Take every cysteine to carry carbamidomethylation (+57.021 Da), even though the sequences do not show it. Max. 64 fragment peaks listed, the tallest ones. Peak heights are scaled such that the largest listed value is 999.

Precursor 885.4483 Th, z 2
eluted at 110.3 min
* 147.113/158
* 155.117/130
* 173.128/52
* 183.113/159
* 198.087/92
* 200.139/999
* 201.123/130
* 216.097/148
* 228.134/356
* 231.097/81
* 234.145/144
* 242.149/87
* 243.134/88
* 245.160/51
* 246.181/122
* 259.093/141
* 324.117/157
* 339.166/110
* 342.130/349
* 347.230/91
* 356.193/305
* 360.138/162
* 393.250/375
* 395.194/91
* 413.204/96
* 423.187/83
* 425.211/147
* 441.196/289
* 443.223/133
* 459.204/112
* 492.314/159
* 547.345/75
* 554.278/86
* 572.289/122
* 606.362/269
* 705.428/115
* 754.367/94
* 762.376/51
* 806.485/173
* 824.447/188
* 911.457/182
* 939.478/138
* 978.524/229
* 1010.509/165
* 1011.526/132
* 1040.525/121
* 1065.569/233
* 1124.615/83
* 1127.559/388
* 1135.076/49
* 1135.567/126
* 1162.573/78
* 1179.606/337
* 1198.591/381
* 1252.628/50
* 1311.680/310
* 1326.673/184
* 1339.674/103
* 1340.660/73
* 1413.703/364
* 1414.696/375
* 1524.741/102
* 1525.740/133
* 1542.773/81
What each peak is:
y1: 147.113
a2: 231.097
y2: 234.145
b2: 259.093
b3-H2O: 342.130
y3: 347.230
b3: 360.138
b4-H2O: 441.196
b4: 459.204
y5: 547.345
b5-H2O: 554.278
b5: 572.289
y8: 824.447
y9: 939.478
y10: 1040.525
y11: 1127.559
y12: 1198.591
y13: 1311.680
Sequence: EETVLASTDGGYSLISK [very high, 99%]
Modifications: none
Formula: C76H124N18O30
Intensity explained: 30%
Bonds covered: 12 of 16
Protein's organism: Bdellovibrio bacteriovorus
Measured neutral mass: 1768.882 Da
Probable co-eluting peptide: NIQSFNSGDTVNVFVK/2 at m/z 884.95, with b2 228.134, y2 246.181, b3 356.193, y3 393.250, b4 443.223, y4 492.314, y5 606.362, y6 705.428, y9 978.524, y11 1179.606, y12 1326.673, y13 1413.703

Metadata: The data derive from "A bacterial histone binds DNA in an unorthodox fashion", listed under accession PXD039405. Conditions of this sample: organism: Bdellovibrio bacteriovorus; material: cells; extract: whole cell extract; method: Q Exactive, HCD, 120 min gradient. The peptides result from digestion with trypsin. The fragmentation method was HCD.